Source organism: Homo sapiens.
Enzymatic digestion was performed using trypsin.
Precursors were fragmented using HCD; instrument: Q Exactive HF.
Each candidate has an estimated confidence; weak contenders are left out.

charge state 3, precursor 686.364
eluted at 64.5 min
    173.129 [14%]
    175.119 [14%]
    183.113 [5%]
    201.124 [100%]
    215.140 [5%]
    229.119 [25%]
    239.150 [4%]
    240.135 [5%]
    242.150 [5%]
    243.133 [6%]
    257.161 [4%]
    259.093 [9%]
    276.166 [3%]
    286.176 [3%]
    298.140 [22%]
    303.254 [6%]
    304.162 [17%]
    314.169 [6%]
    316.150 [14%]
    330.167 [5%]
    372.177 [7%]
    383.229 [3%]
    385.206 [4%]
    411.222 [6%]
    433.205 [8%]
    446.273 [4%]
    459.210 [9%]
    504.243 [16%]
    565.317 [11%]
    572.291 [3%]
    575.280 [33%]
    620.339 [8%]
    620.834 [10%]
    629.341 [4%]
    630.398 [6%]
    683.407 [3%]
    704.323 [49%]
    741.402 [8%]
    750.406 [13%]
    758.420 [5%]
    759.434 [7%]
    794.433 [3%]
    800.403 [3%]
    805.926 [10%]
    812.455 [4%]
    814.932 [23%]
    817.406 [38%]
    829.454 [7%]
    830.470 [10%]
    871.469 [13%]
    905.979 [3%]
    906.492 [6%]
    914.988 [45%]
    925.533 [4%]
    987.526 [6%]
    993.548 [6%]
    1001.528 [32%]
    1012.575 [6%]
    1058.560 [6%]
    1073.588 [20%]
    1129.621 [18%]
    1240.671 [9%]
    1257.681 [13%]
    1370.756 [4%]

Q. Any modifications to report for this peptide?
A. Yes. Present: propionylation on K10.

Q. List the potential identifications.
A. DLSLEEIQKK(prop)LEAAEER
P(correct): 90%

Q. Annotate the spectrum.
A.
175.12	y1
201.12	a2
215.14	int. LE-CO
229.12	b2
242.15	int. IQ
243.13	int. LE
257.16	int. QK
259.09	int. EE
298.14	b3-H2O
304.16	y2
314.17	int. LEA
316.15	b3
330.17	int. SLE
372.18	int. LEE
385.21	int. LEAA
411.22	b4-H2O
433.21	y3
459.21	int. SLEE
504.24	y4
565.32	y9^2+
575.28	y5
620.34	y10-H2O^2+
629.34	y10^2+
704.32	y6
741.40	y12-H2O^2+
750.41	y12^2+
800.40	b7
805.93	y13-H2O^2+
814.93	y13^2+
817.41	y7
871.47	y14^2+
905.98	y15-H2O^2+
914.99	y15^2+
1001.53	y8
1129.62	y9
1240.67	b10
1257.68	y10
1370.76	y11

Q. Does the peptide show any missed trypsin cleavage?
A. Uncut after K9; total 1.